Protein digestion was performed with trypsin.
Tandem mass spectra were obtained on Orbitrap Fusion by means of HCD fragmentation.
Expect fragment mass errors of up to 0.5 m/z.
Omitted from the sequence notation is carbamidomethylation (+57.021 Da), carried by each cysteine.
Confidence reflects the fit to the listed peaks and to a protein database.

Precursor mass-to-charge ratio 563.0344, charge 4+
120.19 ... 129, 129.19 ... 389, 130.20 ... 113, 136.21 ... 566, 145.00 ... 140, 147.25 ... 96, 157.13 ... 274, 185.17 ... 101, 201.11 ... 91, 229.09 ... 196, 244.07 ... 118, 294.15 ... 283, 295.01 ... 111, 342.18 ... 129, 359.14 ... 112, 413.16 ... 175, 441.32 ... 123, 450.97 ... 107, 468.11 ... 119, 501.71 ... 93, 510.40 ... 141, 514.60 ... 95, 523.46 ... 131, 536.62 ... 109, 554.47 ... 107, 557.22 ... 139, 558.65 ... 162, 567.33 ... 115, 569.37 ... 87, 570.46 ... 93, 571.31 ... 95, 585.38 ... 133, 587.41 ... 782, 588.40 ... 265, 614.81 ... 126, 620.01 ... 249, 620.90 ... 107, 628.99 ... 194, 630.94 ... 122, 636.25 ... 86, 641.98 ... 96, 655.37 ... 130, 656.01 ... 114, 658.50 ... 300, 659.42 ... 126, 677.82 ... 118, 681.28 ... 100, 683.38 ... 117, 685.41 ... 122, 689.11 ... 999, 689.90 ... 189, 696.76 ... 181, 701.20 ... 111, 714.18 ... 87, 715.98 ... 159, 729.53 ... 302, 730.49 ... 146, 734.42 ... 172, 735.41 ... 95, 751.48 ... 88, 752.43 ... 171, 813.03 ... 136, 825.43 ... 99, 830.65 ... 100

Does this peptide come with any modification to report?
No modifications to list.

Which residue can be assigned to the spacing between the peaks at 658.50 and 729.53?
The spacing of 71.03 matches alanine (A), whose residue mass is 71.04.

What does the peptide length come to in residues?
Residue count: 20.

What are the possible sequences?
KDIDDFKSGYSYTAAPMIVK (confidence 99%)

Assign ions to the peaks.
{"y5": 587.41, "Y immonium": 136.21, "y1-H2O": 129.19, "y7": 729.53, "y6": 658.50, "y5 M+1": 588.40, "b11 2+": 628.99, "b6": 734.42, "y7 M+1": 730.49, "b10 2+": 585.38, "F immonium": 120.19, "y6 M+1": 659.42, "y8": 830.65, "y1": 147.25, "b6 M+1": 735.41, "b5-H2O or y5-H2O": 569.37}

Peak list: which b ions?
b6, b10 and b11.

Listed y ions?
y1, y5, y6, y7 and y8.